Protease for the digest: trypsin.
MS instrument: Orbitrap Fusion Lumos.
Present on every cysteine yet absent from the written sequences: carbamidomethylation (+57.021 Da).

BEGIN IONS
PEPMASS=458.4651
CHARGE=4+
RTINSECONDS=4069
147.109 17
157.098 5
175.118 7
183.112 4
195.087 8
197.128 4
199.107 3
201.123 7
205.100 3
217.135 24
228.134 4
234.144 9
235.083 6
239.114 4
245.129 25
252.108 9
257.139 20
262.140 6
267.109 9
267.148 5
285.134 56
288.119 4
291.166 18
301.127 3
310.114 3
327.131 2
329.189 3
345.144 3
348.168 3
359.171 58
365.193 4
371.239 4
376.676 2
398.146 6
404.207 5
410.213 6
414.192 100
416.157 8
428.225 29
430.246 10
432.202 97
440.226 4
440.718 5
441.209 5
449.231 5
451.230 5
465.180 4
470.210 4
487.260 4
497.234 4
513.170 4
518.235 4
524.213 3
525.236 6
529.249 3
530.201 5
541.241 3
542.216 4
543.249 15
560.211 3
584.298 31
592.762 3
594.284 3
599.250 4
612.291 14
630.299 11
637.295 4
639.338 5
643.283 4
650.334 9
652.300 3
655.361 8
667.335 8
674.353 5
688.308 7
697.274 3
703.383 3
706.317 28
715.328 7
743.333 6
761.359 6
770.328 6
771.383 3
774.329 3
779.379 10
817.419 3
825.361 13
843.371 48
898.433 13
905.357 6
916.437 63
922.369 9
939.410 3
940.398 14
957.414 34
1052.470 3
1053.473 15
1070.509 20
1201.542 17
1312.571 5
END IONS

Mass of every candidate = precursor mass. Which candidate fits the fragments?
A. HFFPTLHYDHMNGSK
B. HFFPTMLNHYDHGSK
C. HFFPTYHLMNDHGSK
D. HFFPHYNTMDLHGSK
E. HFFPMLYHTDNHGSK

HFFPTMLNHYDHGSK, option B.

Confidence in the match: 99%
Marked peaks: internal-HG (195.087), internal-PT (199.107), internal-FP-CO (217.135), internal-LN (228.134), y2 (234.144), internal-FP (245.129), internal-NH (252.108), a2 (257.139), b2 (285.134), y3 (291.166), internal-HY (301.127), internal-DHG (310.114), y6-NH3^2 (345.144), internal-LNH (365.193), a3 (404.207), y4-H2O (410.213), b3-H2O (414.192), internal-HYD (416.157), y4 (428.225), b3 (432.202), y8-H2O^2 (470.210), y5-H2O (525.236), b4 (529.249), internal-NHYD (530.201), y5 (543.249), y10-NH3^2 (592.762), b5-H2O (612.291), b5 (630.299), y11-NH3^2 (643.283), y6-H2O (688.308), y6 (706.317), b6-H2O (743.333), y7-H2O (825.361), y7 (843.371), y8-H2O (939.410), y8-NH3 (940.398), y8 (957.414), y9-NH3 (1053.473), y9 (1070.509), y10 (1201.542)